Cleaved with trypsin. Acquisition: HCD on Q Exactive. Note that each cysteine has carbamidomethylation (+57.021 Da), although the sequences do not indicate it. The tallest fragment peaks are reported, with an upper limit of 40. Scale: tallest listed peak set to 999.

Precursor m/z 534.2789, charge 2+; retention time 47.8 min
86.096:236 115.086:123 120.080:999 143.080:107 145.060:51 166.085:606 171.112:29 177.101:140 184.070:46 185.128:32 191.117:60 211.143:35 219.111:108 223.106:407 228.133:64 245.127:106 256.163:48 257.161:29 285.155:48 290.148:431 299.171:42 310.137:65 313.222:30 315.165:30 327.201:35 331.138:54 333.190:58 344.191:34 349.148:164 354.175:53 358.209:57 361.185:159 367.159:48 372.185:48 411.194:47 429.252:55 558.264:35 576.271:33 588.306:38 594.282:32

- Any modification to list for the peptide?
  No modification to report.

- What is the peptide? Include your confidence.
  - AAFALGGLGSGF, secure

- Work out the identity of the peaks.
  y1 = 166.085 | y2 = 223.106 | y3 = 310.137 | y4 = 367.159 | y7 = 594.282 | b2 = 143.080 | b3 = 290.148 | b4 = 361.185 | b7 = 588.306 | y4-H2O = 349.148 | y7-H2O = 576.271 | a2 = 115.086 | a4 = 333.190 | GS internal = 145.060 | LG internal = 171.112 | AL internal = 185.128 | AF-CO internal = 191.117 | AF internal = 219.111 | LGG internal = 228.133 | GGLG internal = 285.155 | ALGG internal = 299.171 | GLGS internal = 315.165 | immonium L/I = 86.096 | immonium F = 120.080